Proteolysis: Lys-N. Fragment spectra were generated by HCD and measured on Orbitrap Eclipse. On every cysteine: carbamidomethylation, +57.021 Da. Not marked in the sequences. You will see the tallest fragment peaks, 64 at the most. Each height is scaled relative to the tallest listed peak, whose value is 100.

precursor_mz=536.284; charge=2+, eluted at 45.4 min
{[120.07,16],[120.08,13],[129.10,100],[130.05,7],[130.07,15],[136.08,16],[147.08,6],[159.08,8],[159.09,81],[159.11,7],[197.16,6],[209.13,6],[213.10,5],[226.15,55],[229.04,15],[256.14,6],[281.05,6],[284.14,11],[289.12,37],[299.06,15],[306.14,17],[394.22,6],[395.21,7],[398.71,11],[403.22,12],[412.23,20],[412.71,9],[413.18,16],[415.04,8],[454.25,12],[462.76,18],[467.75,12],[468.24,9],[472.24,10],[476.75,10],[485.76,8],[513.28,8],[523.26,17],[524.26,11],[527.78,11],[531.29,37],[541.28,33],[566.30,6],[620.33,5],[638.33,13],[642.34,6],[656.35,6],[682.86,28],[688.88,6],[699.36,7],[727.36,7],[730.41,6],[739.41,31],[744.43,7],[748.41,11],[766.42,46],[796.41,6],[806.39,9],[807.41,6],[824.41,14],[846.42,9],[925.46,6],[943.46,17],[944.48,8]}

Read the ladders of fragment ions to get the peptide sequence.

The 2+ precursor ion, m/z 536.284, has neutral mass 1070.553 Da.

y ladder, starting at 19.018 for water plus a proton, read from the C-terminus:
y1 120.07: +101.05 = T
y2 306.14: +186.07 = W
y4 531.29: +225.15 = tentatively K + P, order unknown
y6 846.42: +315.13 = tentatively E + W, order unknown
y7 943.46: +97.04 = P
From the last y ion to the whole peptide (MH+): 128.10 = K

b series, reading in from the N-terminus, initial value a proton (1.007):
b2 226.15: +225.14 = tentatively K + P, order unknown
b3 412.23: +186.08 = W
b4 541.28: +129.05 = E
b5 638.33: +97.05 = P
b6 766.42: +128.09 = K
From the last b ion up to MH+ less water: 287.13 = tentatively M + R, or T + W, order unknown

matched_peptide = KPWEPKWT; calculated_mass = 1070.555 Da.

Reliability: 99%
Marked peaks: 159.09: Imm-W; 226.15: b2; 766.42: b6; 531.29: y4; 541.28: b4; 412.23: b3; 306.14: y2; 943.46: y7; 523.26: b4-18; 413.18: internal-PWE; 120.07: y1; 824.41: internal-PWEPKW; 638.33: b5; 467.75: b7-18^2; 748.41: b6-18; 284.14: internal-PW; 472.24: y7^2; 476.75: b7^2; 846.42: y6; 468.24: b7-17^2; 513.28: y4-18; 395.21: b3-17; 925.46: y7-18; 394.22: b3-18; 256.14: internal-PW-28; 209.13: b2-17